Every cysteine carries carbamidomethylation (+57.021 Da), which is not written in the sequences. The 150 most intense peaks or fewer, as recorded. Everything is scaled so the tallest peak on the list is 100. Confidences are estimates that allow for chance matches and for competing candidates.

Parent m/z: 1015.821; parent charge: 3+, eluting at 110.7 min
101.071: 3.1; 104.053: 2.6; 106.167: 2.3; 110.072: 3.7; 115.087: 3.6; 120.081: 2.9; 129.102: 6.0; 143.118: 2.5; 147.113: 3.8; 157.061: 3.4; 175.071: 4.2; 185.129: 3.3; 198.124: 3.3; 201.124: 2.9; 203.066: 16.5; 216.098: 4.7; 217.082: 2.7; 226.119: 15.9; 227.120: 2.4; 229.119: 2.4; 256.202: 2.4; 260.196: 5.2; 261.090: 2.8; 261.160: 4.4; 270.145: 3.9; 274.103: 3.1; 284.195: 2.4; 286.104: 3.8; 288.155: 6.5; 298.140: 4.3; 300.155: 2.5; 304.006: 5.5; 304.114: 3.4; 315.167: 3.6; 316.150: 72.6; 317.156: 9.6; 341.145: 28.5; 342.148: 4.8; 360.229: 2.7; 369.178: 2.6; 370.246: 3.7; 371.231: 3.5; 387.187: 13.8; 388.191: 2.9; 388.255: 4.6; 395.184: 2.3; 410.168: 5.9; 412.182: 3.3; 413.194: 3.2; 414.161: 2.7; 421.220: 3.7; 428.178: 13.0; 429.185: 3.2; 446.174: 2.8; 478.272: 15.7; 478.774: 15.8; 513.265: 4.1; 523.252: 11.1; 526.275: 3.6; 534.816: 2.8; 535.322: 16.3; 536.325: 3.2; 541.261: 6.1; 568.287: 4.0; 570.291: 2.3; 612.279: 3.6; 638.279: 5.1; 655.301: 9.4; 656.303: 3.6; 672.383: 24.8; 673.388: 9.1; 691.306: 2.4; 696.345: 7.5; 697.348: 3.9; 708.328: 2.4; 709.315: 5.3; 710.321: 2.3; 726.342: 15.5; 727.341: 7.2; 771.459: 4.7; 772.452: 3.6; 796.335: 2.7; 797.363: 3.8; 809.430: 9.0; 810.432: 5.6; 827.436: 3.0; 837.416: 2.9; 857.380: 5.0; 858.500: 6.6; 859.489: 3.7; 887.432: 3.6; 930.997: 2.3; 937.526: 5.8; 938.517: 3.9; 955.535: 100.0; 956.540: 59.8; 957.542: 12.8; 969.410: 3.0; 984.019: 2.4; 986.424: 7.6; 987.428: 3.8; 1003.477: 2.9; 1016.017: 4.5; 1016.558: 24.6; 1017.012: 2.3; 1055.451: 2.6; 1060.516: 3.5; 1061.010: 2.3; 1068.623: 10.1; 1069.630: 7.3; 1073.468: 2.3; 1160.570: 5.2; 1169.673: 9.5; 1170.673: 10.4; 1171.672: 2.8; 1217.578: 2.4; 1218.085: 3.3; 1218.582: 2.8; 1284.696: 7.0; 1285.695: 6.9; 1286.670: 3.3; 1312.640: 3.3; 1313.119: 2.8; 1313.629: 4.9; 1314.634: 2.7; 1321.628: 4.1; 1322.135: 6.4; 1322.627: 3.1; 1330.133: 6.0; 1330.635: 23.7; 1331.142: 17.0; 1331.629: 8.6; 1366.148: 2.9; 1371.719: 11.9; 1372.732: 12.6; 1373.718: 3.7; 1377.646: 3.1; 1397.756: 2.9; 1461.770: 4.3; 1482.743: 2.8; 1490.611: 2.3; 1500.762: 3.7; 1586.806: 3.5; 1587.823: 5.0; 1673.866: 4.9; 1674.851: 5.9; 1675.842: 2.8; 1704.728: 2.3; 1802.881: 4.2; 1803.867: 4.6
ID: SDIAPQDSINAMESSQSDTLPSVHFQLK
Certainty: confident, 99%
Close rivals: none in contention
Modifications: none; Formula: C129H205N35O48S; Share of listed intensity explained: 70%; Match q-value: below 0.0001; Residues whose order the peaks leave open: S1-D2, P5-Q6, D7-M12, S15-Q16, P21-S22
Annotation: 147.113 y(1), 260.196 y(2), 388.255 y(3), 535.322 y(4), 672.383 y(5), 771.459 y(6), 955.535 y(8), 478.272 y(8)++, 1068.623 y(9), 534.816 y(9)++, 1169.673 y(10), 1284.696 y(11), 1371.719 y(12), 1586.806 y(14), 1673.866 y(15), 837.416 y(15)++, 1802.881 y(16), 1217.578 y(22)++, 1330.133 y(24)++, 203.066 b(2), 316.150 b(3), 387.187 b(4), 129.102 y(1)-H2O, 370.246 y(3)-H2O, 371.231 y(3)-NH3, 937.526 y(8)-H2O, 938.517 y(8)-NH3, 1482.743 y(13)-NH3, 1321.628 y(24)-NH3++, 298.140 b(3)-H2O, 369.178 b(4)-H2O, 709.315 b(7)-H2O, 796.335 b(8)-H2O, 175.071 a(2), 288.155 a(3), 185.129 internal IA, 198.124 internal PQ-CO, 201.124 internal SI, 216.098 internal SQ, 217.082 internal ES, 226.119 internal PQ, 229.119 internal DI, 261.090 internal ME, 286.104 internal ESS-H2O, 300.155 internal DIA, 304.114 internal ESS, 315.167 internal SIN, 341.145 internal PQD, 412.182 internal APQD, 413.194 internal HFQ, 421.220 internal PSVH, 428.178 internal PQDS, 526.275 internal HFQL, 541.261 internal PQDSI, 568.287 internal PSVHF, 655.301 internal PQDSIN, 696.345 internal PSVHFQ, 101.071 immonium Q, 104.053 immonium M, 110.072 immonium H, 120.081 immonium F, 227.120 internal PQ isotope, 317.156 b(3) isotope, 342.148 internal PQD isotope, 388.191 b(4) isotope, 429.185 internal PQDS isotope, 478.774 y(8)++ isotope, 536.325 y(4) isotope, 656.303 internal PQDSIN isotope, 673.388 y(5) isotope, 697.348 internal PSVHFQ isotope, 710.321 b(7)-H2O isotope, 956.540 y(8) isotope, 957.542 y(8) 2nd isotope, 1069.630 y(9) isotope, 1170.673 y(10) isotope, 1171.672 y(10) 2nd isotope, 1218.085 y(22)++ isotope, 1218.582 y(22)++ 2nd isotope, 1285.695 y(11) isotope, 1322.135 y(24)-NH3++ isotope, 1322.627 y(24)-NH3++ 2nd isotope, 1372.732 y(12) isotope, 1587.823 y(14) isotope

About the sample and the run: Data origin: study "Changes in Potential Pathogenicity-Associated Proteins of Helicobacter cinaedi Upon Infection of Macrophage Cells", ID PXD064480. Species: Helicobacter cinaedi CCUG 18818 = ATCC BAA-847. The sample: strain: ATCC BAA-847. Protein cleavage by trypsin. The mass spectrometer used for acquisition was Q Exactive HF.